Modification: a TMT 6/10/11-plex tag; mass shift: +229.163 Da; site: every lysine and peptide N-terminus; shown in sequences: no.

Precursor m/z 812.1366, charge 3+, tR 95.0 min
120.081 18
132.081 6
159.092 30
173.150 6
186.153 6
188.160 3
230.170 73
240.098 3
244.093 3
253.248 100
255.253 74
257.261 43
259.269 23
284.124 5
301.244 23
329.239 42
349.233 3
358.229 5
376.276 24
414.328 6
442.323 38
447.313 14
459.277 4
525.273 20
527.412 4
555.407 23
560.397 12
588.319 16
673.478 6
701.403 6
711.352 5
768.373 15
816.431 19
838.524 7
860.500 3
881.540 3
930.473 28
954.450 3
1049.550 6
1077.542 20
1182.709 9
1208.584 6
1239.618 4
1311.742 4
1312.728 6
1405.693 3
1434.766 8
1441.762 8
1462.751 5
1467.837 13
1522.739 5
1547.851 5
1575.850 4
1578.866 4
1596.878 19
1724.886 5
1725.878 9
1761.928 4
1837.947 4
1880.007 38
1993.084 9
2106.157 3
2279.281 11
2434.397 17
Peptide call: VILPADEGVESTIWLLAK plus a sodium ion in place of a proton (+21.982 Da), site not determined (90%)
Observed mass: 2433.388 Da
Matched peaks:
120.081 18 unassigned
132.081 6 unassigned
159.092 30 immonium W
173.150 6 unassigned
186.153 6 unassigned
188.160 3 unassigned
230.170 73 whole tag
240.098 3 unassigned
244.093 3 unassigned
253.248 100 unassigned
255.253 74 unassigned
257.261 43 unassigned
259.269 23 unassigned
284.124 5 internal PAD
301.244 23 a1
329.239 42 b1
349.233 3 unassigned
358.229 5 unassigned
376.276 24 y1
414.328 6 a2
442.323 38 b2
447.313 14 y2
459.277 4 unassigned
525.273 20 unassigned
527.412 4 a3
555.407 23 b3
560.397 12 y3
588.319 16 unassigned
673.478 6 y4
701.403 6 unassigned
711.352 5 unassigned
768.373 15 unassigned
816.431 19 unassigned
838.524 7 b6
860.500 3 unassigned
881.540 3 unassigned
930.473 28 unassigned
954.450 3 unassigned
1049.550 6 unassigned
1077.542 20 unassigned
1182.709 9 unassigned
1208.584 6 unassigned
1239.618 4 unassigned
1311.742 4 y9
1312.728 6 unassigned
1405.693 3 unassigned
1434.766 8 a12
1441.762 8 unassigned
1462.751 5 b12
1467.837 13 y11
1522.739 5 unassigned
1547.851 5 a13
1575.850 4 b13
1578.866 4 y12-H2O
1596.878 19 y12
1724.886 5 unassigned
1725.878 9 unassigned
1761.928 4 b14
1837.947 4 unassigned
1880.007 38 y15
1993.084 9 y16
2106.157 3 y17
2279.281 11 unassigned
2434.397 17 p

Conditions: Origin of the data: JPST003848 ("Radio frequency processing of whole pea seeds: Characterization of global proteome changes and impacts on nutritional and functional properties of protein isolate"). The sample was obtained from Lathyrus oleraceus subsp. oleraceus. Digestion enzyme: trypsin. Which instrument? Q Exactive.